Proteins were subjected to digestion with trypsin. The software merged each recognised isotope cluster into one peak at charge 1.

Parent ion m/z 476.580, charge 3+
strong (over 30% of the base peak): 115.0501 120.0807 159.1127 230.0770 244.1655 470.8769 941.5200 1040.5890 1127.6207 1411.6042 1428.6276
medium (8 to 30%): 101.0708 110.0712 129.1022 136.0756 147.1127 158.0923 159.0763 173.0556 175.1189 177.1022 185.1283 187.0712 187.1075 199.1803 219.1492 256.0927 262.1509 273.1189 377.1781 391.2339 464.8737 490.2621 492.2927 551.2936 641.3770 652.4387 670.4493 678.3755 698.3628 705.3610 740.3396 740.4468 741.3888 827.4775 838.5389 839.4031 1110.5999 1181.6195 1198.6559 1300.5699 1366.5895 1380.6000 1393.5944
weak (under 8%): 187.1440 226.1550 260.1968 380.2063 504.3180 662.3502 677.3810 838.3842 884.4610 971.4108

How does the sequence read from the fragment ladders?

Given a precursor m/z of 476.580 and a charge of 3+, the neutral mass equals 1426.718 Da.

y ions, from the C-terminus, starting at water plus a proton (19.018):
y1 147.1127: +128.0949 = K
y2 244.1655: +97.0528 = P
y3 391.2339: +147.0684 = F
y4 504.3180: +113.0841 = L/I
y5 641.3770: +137.0590 = H
y6 740.4468: +99.0698 = V
y7 827.4775: +87.0307 = S
y8 941.5200: +114.0425 = N
y9 1040.5890: +99.0690 = V
y10 1127.6207: +87.0317 = S
y11 1198.6559: +71.0352 = A
MH+ - last y ion: 229.07 = maybe D + N; order not shown

For the b series, read from the N-terminus and start from a proton (1.007):
b(n) 115.0501: +114.0428 = maybe N, or G + G
b(n) 230.0770: +115.0269 = D

What the steps support is [114.0428 Da]DASVNSVHLFPK; they leave the rest open. L is written for L/I.

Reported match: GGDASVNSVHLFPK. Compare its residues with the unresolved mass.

GG accounts for the 114.0428 gap (calc. 114.043).
The whole peptide comes to 1426.720 Da, against 1426.718 measured.

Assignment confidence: 99%
Identified fragments:
| m/z | ion |
|---|---|
| 110.0712 | imm(H) |
| 115.0501 | b2 |
| 120.0807 | imm(F) |
| 129.1022 | y1-H2O |
| 147.1127 | y1 |
| 226.1550 | y2-H2O |
| 230.0770 | b3 |
| 244.1655 | y2 |
| 391.2339 | y3 |
| 504.3180 | y4 |
| 641.3770 | y5 |
| 740.4468 | y6 |
| 827.4775 | y7 |
| 941.5200 | y8 |
| 1040.5890 | y9 |
| 1110.5999 | y10-NH3 |
| 1127.6207 | y10 |
| 1198.6559 | y11 |